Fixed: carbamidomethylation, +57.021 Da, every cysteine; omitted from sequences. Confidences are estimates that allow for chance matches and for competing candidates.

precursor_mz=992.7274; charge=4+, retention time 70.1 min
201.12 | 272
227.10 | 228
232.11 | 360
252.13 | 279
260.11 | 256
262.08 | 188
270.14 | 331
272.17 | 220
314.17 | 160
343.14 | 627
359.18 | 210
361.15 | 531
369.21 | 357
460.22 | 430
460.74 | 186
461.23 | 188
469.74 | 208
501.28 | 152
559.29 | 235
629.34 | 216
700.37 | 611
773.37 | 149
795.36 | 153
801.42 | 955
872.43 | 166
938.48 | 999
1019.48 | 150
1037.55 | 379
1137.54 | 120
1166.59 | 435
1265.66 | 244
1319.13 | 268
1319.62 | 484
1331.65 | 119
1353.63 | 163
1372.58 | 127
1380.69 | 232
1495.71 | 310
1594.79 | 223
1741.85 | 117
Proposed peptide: VTCVVVDISKDDPEVQFSWFVDDVEVHTAQTQPR with a sodium ion in place of a proton (+21.982 Da) (unlocalised)
Match confidence: 90%
Peak labels: y8 (938.48), y7 (801.42), b3-H2O (343.14), y6 (700.37), b3 (361.15), y22(2+) 13C (1319.62), y10 (1166.59), b4 (460.22), y9 (1037.55), int CV-CO (232.11), y13 (1495.71), b2 (201.12), y22(2+) (1319.13), int CV (260.11), y11 (1265.66), b5 (559.29), y12 (1380.69), y14 (1594.79), y2 (272.17), y5 (629.34), int CVV (359.18), y8(2+) (469.74), int TC (262.08), y8-NH3(2+) (461.23), y8-H2O(2+) (460.74), int VVD (314.17), y4 (501.28), b12 (1331.65), y15 (1741.85)

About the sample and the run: Proteolytic enzyme: trypsin. Fragmentation: HCD; instrument: Q Exactive.